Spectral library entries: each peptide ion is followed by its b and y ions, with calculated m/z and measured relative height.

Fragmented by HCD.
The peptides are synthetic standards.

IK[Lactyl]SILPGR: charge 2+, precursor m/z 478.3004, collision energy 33
175.119 [133] [y1+]
232.140 [10] [y2+]
314.207 [135] [b2+]
329.193 [219] [y3+]
401.239 [97] [b3+]
421.758 [45] [y7++]
442.277 [126] [y4+]
555.361 [172] [y5+]
642.393 [1000] [y6+]
842.509 [220] [y7+]

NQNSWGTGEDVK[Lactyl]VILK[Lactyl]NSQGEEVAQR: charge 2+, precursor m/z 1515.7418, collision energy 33
175.119 [497] [y1+]
243.109 [439] [b2+]
374.215 [602] [y3+]
473.283 [329] [y4+]
602.326 [509] [y5+]
1003.480 [337] [y9+]
1117.523 [1000] [y10+]
1317.639 [454] [y11+]
1430.723 [806] [y12+]

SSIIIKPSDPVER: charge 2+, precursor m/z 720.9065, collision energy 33
175.071 [45] [b2+]
175.119 [285] [y1+]
288.155 [564] [b3+]
400.201 [44] [y7++]
401.239 [564] [b4+]
464.248 [76] [y8++]
500.283 [856] [y4+]
514.324 [58] [b5+]
520.790 [30] [y9++]
615.310 [25] [y5+]
702.342 [89] [y6+]
799.394 [1000] [y7+]
927.489 [455] [y8+]
941.530 [72] [b9+]
1040.573 [325] [y9+]
1153.658 [107] [y10+]

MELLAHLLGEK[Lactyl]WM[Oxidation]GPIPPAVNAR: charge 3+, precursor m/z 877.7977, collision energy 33
175.119 [59] [y1+]
246.156 [21] [y2+]
261.090 [79] [b2+]
314.182 [86] [y6++]
360.199 [28] [y3+]
362.709 [380] [y7++]
374.174 [55] [b3+]
459.267 [31] [y4+]
487.258 [18] [b4+]
530.305 [41] [y5+]
558.296 [17] [b5+]
627.357 [184] [y6+]
654.355 [17] [b11++]
695.354 [113] [b6+]
724.410 [1000] [y7+]
808.439 [146] [b7+]
820.912 [20] [b13++]
837.494 [31] [y8+]
849.423 [23] [b14++]
921.523 [125] [b8+]
934.547 [229] [y9+]
978.544 [58] [b9+]
991.568 [489] [y10+]
1107.587 [117] [b10+]
1138.604 [68] [y11+]
1307.703 [132] [b11+]
1493.782 [38] [b12+]
1640.818 [17] [b13+]

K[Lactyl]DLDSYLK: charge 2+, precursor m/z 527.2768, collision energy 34
147.113 [640] [y1+]
260.197 [349] [y2+]
316.150 [604] [b2+]
423.260 [144] [y3+]
429.234 [221] [b3+]
510.292 [362] [y4+]
544.261 [113] [b4+]
625.319 [331] [y5+]
631.293 [68] [b5+]
738.403 [732] [y6+]
794.357 [89] [b6+]
853.430 [1000] [y7+]

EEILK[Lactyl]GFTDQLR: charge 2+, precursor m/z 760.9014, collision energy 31
175.119 [563] [y1+]
259.092 [545] [b2+]
288.203 [170] [y2+]
372.177 [482] [b3+]
416.262 [137] [y3+]
445.237 [6] [b7++]
485.261 [112] [b4+]
518.775 [26] [y8++]
531.289 [88] [y4+]
575.317 [191] [y9++]
617.304 [52] [b10++]
742.398 [120] [b6+]
779.405 [127] [y6+]
836.426 [1000] [y7+]
1036.542 [649] [y8+]
1149.626 [283] [y9+]
1262.710 [30] [y10+]

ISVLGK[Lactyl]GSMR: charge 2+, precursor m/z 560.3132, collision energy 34
175.119 [265] [y1+]
201.123 [262] [b2+]
300.192 [157] [b3+]
393.191 [36] [y3+]
410.721 [44] [y7++]
450.213 [223] [y4+]
650.329 [95] [y5+]
707.350 [1000] [y6+]
820.435 [705] [y7+]
919.503 [275] [y8+]
1006.535 [369] [y9+]

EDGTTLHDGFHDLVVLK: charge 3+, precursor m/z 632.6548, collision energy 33
147.113 [1000] [y1+]
245.077 [204] [b2+]
260.197 [638] [y2+]
286.213 [56] [y5++]
359.265 [369] [y3+]
412.255 [242] [y7++]
458.334 [123] [y4+]
485.790 [31] [y8++]
571.418 [154] [y5+]
571.814 [133] [y10++]
605.760 [29] [b11++]
640.343 [589] [y11++]
663.273 [199] [b12++]
686.445 [257] [y6+]
696.885 [137] [y12++]
719.815 [185] [b13++]
747.409 [146] [y13++]
769.350 [92] [b14++]
797.933 [65] [y14++]
823.504 [141] [y7+]
826.444 [249] [y15++]
869.364 [40] [b8+]
883.957 [60] [y16++]
1027.594 [145] [y9+]
1073.453 [45] [b10+]
1142.620 [250] [y10+]
1279.679 [126] [y11+]

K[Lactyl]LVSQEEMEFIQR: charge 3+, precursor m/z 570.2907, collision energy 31
175.119 [493] [y1+]
282.169 [22] [y4++]
303.178 [450] [y2+]
314.207 [741] [b2+]
412.210 [75] [y6++]
413.276 [358] [b3+]
416.262 [383] [y3+]
443.729 [122] [b7++]
476.731 [5] [y7++]
563.330 [1000] [y4+]
628.366 [360] [b5+]
692.373 [679] [y5+]
757.409 [242] [b6+]
823.413 [517] [y6+]
886.452 [139] [b7+]
952.456 [192] [y7+]
1017.492 [17] [b8+]
1081.498 [63] [y8+]
1296.589 [5] [y10+]